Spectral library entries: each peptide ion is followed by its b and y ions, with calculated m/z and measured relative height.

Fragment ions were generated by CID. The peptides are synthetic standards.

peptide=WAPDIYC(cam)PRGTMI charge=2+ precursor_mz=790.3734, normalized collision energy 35
BEGIN PEAKS
258.124 ... 9 (b(2))
263.142 ... 2 (y(2))
355.176 ... 3 (b(3))
364.190 ... 1 (y(3))
421.212 ... 2 (y(4))
470.203 ... 7 (b(4))
499.233 ... 5 (y(8)^2)
577.313 ... 5 (y(5))
580.271 ... 12 (b(9)^2)
583.287 ... 41 (b(5))
608.782 ... 9 (b(10)^2)
613.289 ... 4 (y(10)^2)
659.306 ... 16 (b(11)^2)
661.815 ... 999 (y(11)^2)
674.365 ... 72 (y(6))
697.334 ... 32 (y(12)^2)
724.826 ... 42 (b(12)^2)
746.351 ... 45 (b(6))
834.396 ... 75 (y(7))
906.381 ... 23 (b(7))
997.459 ... 110 (y(8))
1003.434 ... 3 (b(8))
1110.543 ... 32 (y(9))
1159.535 ... 3 (b(9))
1216.557 ... 2 (b(10))
1225.570 ... 12 (y(10))
1317.604 ... 4 (b(11))
1322.623 ... 67 (y(11))
1393.660 ... 4 (y(12))
1448.645 ... 1 (b(12))
END PEAKS

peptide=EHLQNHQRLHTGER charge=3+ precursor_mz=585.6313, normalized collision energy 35
BEGIN PEAKS
175.119 ... 32 (y(1))
231.619 ... 3 (y(4)^2)
267.109 ... 183 (b(2))
361.183 ... 24 (y(3))
380.180 ... 93 (b(6)^2)
380.193 ... 93 (b(3))
434.741 ... 67 (y(7)^2)
444.210 ... 10 (b(7)^2)
462.231 ... 71 (y(4))
498.770 ... 127 (y(8)^2)
508.251 ... 190 (b(4))
522.260 ... 78 (b(8)^2)
567.300 ... 330 (y(9)^2)
599.290 ... 68 (y(5))
624.321 ... 332 (y(10)^2)
647.332 ... 47 (b(10)^2)
688.351 ... 544 (y(11)^2)
712.374 ... 32 (y(6))
744.893 ... 999 (y(12)^2)
759.353 ... 24 (b(6))
790.887 ... 187 (b(13)^2)
813.422 ... 5 (y(13)^2)
887.412 ... 10 (b(7))
1156.597 ... 5 (b(9))
END PEAKS

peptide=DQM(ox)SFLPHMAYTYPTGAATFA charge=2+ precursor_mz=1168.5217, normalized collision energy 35
BEGIN PEAKS
338.171 ... 8 (y(3))
391.128 ... 28 (b(3))
409.208 ... 18 (y(4))
478.160 ... 15 (b(4))
480.245 ... 19 (y(5))
537.267 ... 39 (y(6))
625.229 ... 40 (b(5))
638.314 ... 24 (y(7))
669.286 ... 12 (b(11)^2)
735.367 ... 855 (y(8))
738.313 ... 144 (b(6))
751.343 ... 19 (y(14)^2)
801.342 ... 23 (b(13)^2)
835.365 ... 55 (b(7))
849.868 ... 16 (b(14)^2)
856.411 ... 20 (y(16)^2)
898.430 ... 433 (y(9))
900.392 ... 80 (b(15)^2)
928.903 ... 36 (b(16)^2)
964.421 ... 268 (b(17)^2)
972.424 ... 55 (b(8))
973.461 ... 44 (y(18)^2)
999.478 ... 350 (y(10))
999.940 ... 350 (b(18)^2)
1050.464 ... 686 (b(19)^2)
1103.465 ... 97 (b(9))
1111.008 ... 198 (y(20)^2)
1174.502 ... 104 (b(10))
1233.579 ... 31 (y(12))
1337.565 ... 333 (b(11))
1364.619 ... 40 (y(13))
1438.613 ... 315 (b(12))
1501.678 ... 29 (y(14))
1598.731 ... 565 (y(15))
1601.676 ... 999 (b(13))
1698.729 ... 18 (b(14))
1711.815 ... 85 (y(16))
1799.777 ... 87 (b(15))
1856.798 ... 30 (b(16))
1858.883 ... 30 (y(17))
1927.835 ... 108 (b(17))
1945.915 ... 20 (y(18))
1998.872 ... 31 (b(18))
END PEAKS

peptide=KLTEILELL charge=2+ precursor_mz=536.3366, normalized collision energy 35
BEGIN PEAKS
242.186 ... 34 (b(2))
245.186 ... 380 (y(2))
343.234 ... 59 (b(3))
349.726 ... 3 (b(6)^2)
374.229 ... 181 (y(3))
414.247 ... 117 (b(7)^2)
470.789 ... 860 (b(8)^2)
472.277 ... 119 (b(4))
487.313 ... 339 (y(4))
585.361 ... 434 (b(5))
600.397 ... 87 (y(5))
698.445 ... 428 (b(6))
729.439 ... 37 (y(6))
827.487 ... 999 (b(7))
830.487 ... 33 (y(7))
940.571 ... 889 (b(8))
END PEAKS

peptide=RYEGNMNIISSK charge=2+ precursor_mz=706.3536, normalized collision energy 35
BEGIN PEAKS
234.145 ... 100 (y(2))
320.172 ... 42 (b(2))
321.177 ... 456 (y(3))
331.198 ... 7 (y(6)^2)
376.163 ... 15 (b(6)^2)
433.185 ... 59 (b(7)^2)
434.261 ... 296 (y(4))
449.214 ... 141 (b(3))
482.250 ... 3 (y(9)^2)
489.727 ... 215 (b(8)^2)
506.236 ... 25 (b(4))
546.269 ... 20 (b(9)^2)
547.345 ... 102 (y(5))
589.785 ... 51 (b(10)^2)
620.279 ... 139 (b(5))
628.303 ... 13 (y(11)^2)
633.301 ... 24 (b(11)^2)
661.388 ... 84 (y(6))
751.319 ... 142 (b(6))
792.428 ... 29 (y(7))
865.362 ... 500 (b(7))
906.471 ... 15 (y(8))
963.493 ... 187 (y(9))
978.446 ... 804 (b(8))
1091.530 ... 999 (b(9))
1092.535 ... 497 (y(10))
1178.562 ... 355 (b(10))
1255.599 ... 52 (y(11))
1265.594 ... 172 (b(11))
END PEAKS

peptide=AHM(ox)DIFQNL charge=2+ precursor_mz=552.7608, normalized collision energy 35
BEGIN PEAKS
209.103 ... 18 (b(2))
236.086 ... 3 (b(4)^2)
246.145 ... 359 (y(2))
356.139 ... 124 (b(3))
366.163 ... 50 (b(6)^2)
374.203 ... 243 (y(3))
430.192 ... 223 (b(7)^2)
471.166 ... 97 (b(4))
487.213 ... 999 (b(8)^2)
517.242 ... 25 (y(8)^2)
521.272 ... 982 (y(4))
584.250 ... 923 (b(5))
634.356 ... 21 (y(5))
731.318 ... 497 (b(6))
749.383 ... 8 (y(6))
859.377 ... 933 (b(7))
896.418 ... 21 (y(7))
973.420 ... 77 (b(8))
END PEAKS

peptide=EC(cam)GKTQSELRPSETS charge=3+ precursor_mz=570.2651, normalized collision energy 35
BEGIN PEAKS
207.098 ... 133 (y(2))
238.102 ... 7 (b(4)^2)
288.626 ... 2 (b(5)^2)
290.081 ... 34 (b(2))
336.140 ... 11 (y(3))
347.102 ... 3 (b(3))
352.655 ... 10 (b(6)^2)
395.209 ... 11 (y(7)^2)
396.171 ... 5 (b(7)^2)
423.172 ... 8 (y(4))
459.730 ... 9 (y(8)^2)
460.693 ... 26 (b(8)^2)
475.197 ... 8 (b(4))
503.246 ... 50 (y(9)^2)
517.235 ... 82 (b(9)^2)
520.225 ... 438 (y(5))
576.245 ... 5 (b(5))
595.285 ... 215 (b(10)^2)
617.799 ... 58 (y(11)^2)
643.812 ... 12 (b(11)^2)
676.326 ... 99 (y(6))
681.847 ... 30 (y(12)^2)
687.328 ... 52 (b(12)^2)
704.303 ... 11 (b(6))
710.357 ... 464 (y(13)^2)
751.849 ... 571 (b(13)^2)
789.410 ... 124 (y(7))
790.373 ... 55 (y(14)^2)
791.335 ... 13 (b(7))
802.373 ... 999 (b(14)^2)
918.453 ... 30 (y(8))
920.378 ... 18 (b(8))
1005.485 ... 27 (y(9))
1033.462 ... 3 (b(9))
1133.543 ... 1 (y(10))
1189.563 ... 2 (b(10))
1286.616 ... 1 (b(11))
END PEAKS

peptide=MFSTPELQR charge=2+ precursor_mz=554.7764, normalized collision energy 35
BEGIN PEAKS
175.119 ... 60 (y(1))
273.156 ... 15 (y(4)^2)
279.116 ... 261 (b(2))
303.178 ... 72 (y(2))
321.682 ... 53 (y(5)^2)
366.148 ... 176 (b(3))
372.206 ... 30 (y(6)^2)
415.722 ... 95 (y(7)^2)
416.262 ... 52 (y(3))
467.196 ... 135 (b(4))
489.256 ... 110 (y(8)^2)
564.249 ... 30 (b(5))
642.357 ... 926 (y(5))
693.291 ... 61 (b(6))
743.405 ... 259 (y(6))
806.375 ... 63 (b(7))
830.437 ... 999 (y(7))
934.434 ... 72 (b(8))
977.505 ... 69 (y(8))
END PEAKS